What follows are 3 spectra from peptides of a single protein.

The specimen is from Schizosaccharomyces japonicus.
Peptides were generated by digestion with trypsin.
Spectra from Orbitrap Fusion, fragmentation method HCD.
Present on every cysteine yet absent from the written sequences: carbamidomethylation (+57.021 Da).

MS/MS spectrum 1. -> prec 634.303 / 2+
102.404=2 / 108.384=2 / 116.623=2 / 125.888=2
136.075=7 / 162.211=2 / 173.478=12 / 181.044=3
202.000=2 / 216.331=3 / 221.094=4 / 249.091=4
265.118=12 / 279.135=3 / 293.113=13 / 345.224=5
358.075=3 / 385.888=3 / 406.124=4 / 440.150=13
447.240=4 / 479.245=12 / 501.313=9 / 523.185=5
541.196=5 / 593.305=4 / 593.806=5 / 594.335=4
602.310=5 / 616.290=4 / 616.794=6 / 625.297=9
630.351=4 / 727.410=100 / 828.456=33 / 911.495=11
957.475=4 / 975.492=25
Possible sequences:
  YEM(+15.99)TPEGVAVR	99%
Matched peaks:
  136.08 immonium Y
  221.09 internal M(+15.99)T-28
  249.09 internal M(+15.99)T
  265.12 a2
  293.11 b2
  345.22 y3
  440.15 b3
  479.25 y9-18^2
  501.31 y5
  523.19 b4-18
  541.20 b4
  625.30 parent-18^2
  630.35 y6
  727.41 y7
  828.46 y8
  911.50 y9-64
  957.48 y9-18
  975.49 y9

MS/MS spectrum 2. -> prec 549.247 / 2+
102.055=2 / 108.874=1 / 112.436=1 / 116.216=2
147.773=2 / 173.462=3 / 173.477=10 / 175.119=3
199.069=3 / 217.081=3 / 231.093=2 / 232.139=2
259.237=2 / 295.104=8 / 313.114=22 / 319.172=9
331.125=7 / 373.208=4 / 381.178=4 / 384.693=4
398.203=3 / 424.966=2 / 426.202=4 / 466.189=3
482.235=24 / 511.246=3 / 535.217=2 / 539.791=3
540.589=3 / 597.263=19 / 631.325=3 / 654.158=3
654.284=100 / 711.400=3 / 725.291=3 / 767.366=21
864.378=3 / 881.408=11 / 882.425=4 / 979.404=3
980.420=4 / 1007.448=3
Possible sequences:
  ESNLGDYSGR	99%
Matched peaks:
  102.06 a1
  175.12 y1
  199.07 b2-18
  217.08 b2
  232.14 y2
  313.11 b3-18
  319.17 y3
  331.13 b3
  426.20 b4-18
  482.24 y4
  597.26 y5
  654.28 y6
  767.37 y7
  864.38 y8-17
  881.41 y8

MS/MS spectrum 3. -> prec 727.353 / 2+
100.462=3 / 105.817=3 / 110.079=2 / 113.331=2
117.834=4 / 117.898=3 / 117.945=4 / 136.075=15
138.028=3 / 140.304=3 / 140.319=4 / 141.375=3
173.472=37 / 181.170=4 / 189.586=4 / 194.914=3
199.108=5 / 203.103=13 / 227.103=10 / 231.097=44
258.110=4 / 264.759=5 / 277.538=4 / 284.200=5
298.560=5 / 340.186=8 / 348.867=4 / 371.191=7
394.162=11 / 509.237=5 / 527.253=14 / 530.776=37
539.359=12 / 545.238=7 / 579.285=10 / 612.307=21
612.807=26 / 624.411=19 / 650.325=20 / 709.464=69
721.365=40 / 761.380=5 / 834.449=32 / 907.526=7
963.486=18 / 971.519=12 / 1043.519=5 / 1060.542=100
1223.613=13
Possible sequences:
  TEYPELAAQFER	99%
Matched peaks:
  136.08 immonium Y
  199.11 internal PE-28
  203.10 a2
  227.10 internal PE
  231.10 b2
  340.19 internal PEL
  394.16 b3
  530.78 y9^2
  579.29 y4
  612.31 y10^2
  612.81 y10^2 M+1
  650.33 y5
  721.37 y6
  834.45 y7
  963.49 y8
  1043.52 y9-17
  1060.54 y9
  1223.61 y10

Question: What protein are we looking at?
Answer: Transketolase (tkt1, B6K5F9).

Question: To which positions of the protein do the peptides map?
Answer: TEYPELAAQFER (324-335), ESNLGDYSGR (404-413), YEMTPEGVAVR (652-662).

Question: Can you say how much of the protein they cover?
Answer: 33 of 684 residues, which is 5%.